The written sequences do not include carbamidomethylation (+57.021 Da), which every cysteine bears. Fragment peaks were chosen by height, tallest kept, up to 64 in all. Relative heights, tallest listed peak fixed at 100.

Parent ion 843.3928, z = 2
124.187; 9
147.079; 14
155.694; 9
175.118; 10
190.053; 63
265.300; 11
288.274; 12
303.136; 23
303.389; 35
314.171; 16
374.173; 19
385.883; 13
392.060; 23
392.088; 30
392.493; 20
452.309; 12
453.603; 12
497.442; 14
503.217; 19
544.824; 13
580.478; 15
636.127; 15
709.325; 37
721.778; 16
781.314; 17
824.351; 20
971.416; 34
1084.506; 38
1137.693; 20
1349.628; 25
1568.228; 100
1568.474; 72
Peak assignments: y1 +R (175.118), y6 (709.325), y7 +D (824.351), y8 +F (971.416), y9 +L (1084.506), b1 +[Acetyl]-M[Oxidation] (190.053), b2 +I (303.136), b3 +A (374.173), b4 +E (503.217), internal-IAE (314.171)
Match: [Acetyl]-M[Oxidation]IAEVLFDNSFADR - 99%
Mods: acetylation on the N-terminus and oxidation on M1; Chemical formula: C74H112N18O25S; Theoretical neutral mass: 1684.7767 Da; Intensity explained: 35%; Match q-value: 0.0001; Taxon: Schistosoma mansoni; Precursor neutral mass: 1684.771 Da

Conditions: Organism: Schistosoma mansoni. The sample: material: esophageal fragment of adult worm; time: adult, 45 days after mouse infection. Protease for the digest: trypsin. The instrument was Q Exactive HF.